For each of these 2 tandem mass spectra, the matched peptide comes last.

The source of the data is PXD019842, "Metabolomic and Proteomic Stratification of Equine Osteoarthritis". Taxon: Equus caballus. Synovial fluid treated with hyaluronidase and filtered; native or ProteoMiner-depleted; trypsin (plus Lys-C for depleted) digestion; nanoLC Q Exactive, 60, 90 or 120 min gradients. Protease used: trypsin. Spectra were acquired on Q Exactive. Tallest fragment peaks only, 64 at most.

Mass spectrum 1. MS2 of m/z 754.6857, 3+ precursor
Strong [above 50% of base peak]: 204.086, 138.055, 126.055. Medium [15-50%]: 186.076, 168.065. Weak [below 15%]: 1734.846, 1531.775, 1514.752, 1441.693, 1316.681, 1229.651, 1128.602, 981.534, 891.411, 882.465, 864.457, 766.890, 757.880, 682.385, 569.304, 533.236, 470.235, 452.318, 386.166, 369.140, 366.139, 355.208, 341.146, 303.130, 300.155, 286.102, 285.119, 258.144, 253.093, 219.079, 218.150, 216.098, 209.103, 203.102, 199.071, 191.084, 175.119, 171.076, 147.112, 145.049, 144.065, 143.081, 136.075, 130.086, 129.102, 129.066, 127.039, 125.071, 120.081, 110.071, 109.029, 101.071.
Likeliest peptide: TN(HexNAc2Hex2)STFVEALVDHAK (prob. 0.90)
PTMs: an N-glycan of composition HexNAc2Hex2 on N2
Monoisotopic mass: 2261.0322 Da
Stretches of unproven order: T1-N2, E7-A8
Assigned peaks: 110.071 imm. H; 120.081 imm. F; 129.102 y(1)-H2O; 130.086 y(1)-NH3; 138.055 HexNAc fragment; 144.065 HexNAc fragment; 147.112 y(1); 168.065 HexNAc-2H2O; 186.076 HexNAc-H2O; 199.071 b(2)-NH3; 204.086 HexNAc; 209.103 internal HA; 216.098 b(2); 218.150 y(2); 253.093 internal DH; 285.119 b(3)-H2O; 286.102 b(3)-NH3; 300.155 internal VEA; 303.130 b(3); 355.208 y(3); 366.139 HexHexNAc; 386.166 b(4)-H2O; 470.235 y(4); 533.236 b(5)-H2O; 569.304 y(5); 682.385 y(6); 864.457 y(8)-H2O; 882.465 y(8); 981.534 y(9); 1128.602 y(10); 1229.651 y(11); 1316.681 y(12); 1531.775 Y0; 1734.846 Y1

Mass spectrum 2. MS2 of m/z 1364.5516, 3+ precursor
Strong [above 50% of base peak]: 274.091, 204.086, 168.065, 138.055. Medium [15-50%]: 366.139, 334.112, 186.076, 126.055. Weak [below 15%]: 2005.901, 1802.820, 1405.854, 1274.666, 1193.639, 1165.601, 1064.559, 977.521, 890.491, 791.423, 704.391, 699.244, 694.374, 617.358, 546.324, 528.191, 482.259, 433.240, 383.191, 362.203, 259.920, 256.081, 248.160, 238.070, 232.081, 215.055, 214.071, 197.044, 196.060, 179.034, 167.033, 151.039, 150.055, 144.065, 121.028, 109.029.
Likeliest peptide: DFNC(cam)TTSSVSSALANTK plus an N-glycan near 2288 Da; its composition is open, taking the precursor as the M+1 isotope peak (prob. 0.90)
Assigned peaks: 138.055 HexNAc fragment; 144.065 HexNAc fragment; 168.065 HexNAc-2H2O; 186.076 HexNAc-H2O; 204.086 HexNAc; 248.160 y(2); 274.091 NeuAc-H2O; 362.203 y(3); 366.139 HexHexNAc; 433.240 y(4); 528.191 Hex2HexNAc; 546.324 y(5); 617.358 y(6); 704.391 y(7); 791.423 y(8); 890.491 y(9); 977.521 y(10); 1064.559 y(11); 1165.601 y(12); 1802.820 Y0; 2005.901 Y1